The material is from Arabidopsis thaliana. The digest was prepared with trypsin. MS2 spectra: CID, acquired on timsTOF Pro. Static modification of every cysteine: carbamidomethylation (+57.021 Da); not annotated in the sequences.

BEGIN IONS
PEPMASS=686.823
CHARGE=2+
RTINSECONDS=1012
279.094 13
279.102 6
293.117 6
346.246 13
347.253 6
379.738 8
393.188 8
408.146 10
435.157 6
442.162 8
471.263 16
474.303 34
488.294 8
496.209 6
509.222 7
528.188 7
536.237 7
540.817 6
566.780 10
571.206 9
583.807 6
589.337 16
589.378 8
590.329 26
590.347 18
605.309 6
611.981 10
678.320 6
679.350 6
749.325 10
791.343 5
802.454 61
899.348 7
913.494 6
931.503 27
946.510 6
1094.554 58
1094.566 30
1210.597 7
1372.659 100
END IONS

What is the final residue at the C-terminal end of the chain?
The residue is lysine (K).

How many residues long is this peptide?
12 residues.

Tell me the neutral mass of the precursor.
Mass (neutral) 1371.631 Da, computed as (m/z − 1.00728) × 2.

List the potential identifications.
YDYENVDAGKAK
P(correct): 0.99

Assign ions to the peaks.
346.246 = y3 | 474.303 = y5 | 589.337 = y6 | 802.454 = y8 | 1094.554 = y10 | 279.094 = b2 | 442.162 = b3 | 571.206 = b4 | 899.348 = b7 | 678.320 = p-NH3²⁺